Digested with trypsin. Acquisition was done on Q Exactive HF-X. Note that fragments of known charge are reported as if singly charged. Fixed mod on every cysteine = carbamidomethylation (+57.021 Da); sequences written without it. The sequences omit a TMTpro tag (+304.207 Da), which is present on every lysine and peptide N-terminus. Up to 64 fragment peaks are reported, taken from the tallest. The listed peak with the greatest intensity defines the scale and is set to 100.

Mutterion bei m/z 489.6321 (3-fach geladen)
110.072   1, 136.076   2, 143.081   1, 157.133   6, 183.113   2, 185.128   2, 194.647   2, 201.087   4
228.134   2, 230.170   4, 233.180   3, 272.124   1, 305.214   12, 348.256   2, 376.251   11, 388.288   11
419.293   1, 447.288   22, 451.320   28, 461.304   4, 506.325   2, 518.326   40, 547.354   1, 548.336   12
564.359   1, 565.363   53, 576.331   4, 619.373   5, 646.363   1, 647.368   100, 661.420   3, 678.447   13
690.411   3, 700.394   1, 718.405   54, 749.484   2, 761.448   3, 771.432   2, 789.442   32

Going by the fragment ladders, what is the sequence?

At charge 3+, a precursor m/z of 489.6321 gives a neutral mass of 1465.874 Da.

The y series goes from the C-terminus, and its starting value is water plus a proton (19.018):
y1 451.320: +432.302 = K(+304.21)
y2 565.363: +114.043 = N
y3 678.447: +113.084 = L/I
y4 749.484: +71.037 = A
Between the last y ion and the whole peptide (MH+): 717.40 = residues not identified by this step

In the b series, reading runs from the N-terminus and begins at a proton (1.007):
b1 376.251: +375.244 = A with the terminal +304.21
b2 447.288: +71.037 = A
b3 518.326: +71.038 = A
b4 647.368: +129.042 = E
b5 718.405: +71.037 = A
b6 789.442: +71.037 = A
MH+ minus water minus the last b ion: 659.43 = residues not identified by this step

Assigned peptide AAAEAALNK, theoretical mass 1465.875 Da. These steps cannot tell L from I.

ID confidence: almost certain
Marked peaks:
143.08	internal AA
157.13	internal AL-CO
185.13	internal AL
201.09	internal AE
228.13	internal LN
272.12	internal AAE
305.21	intact tag
348.26	a1+
376.25	b1+
419.29	a2+
447.29	b2+
451.32	y1+
518.33	b3+
547.35	y2-H2O+
548.34	y2-NH3+
565.36	y2+
619.37	a4+
647.37	b4+
661.42	y3-NH3+
678.45	y3+
690.41	a5+
700.39	b5-H2O+
718.41	b5+
749.48	y4+
761.45	a6+
771.43	b6-H2O+
789.44	b6+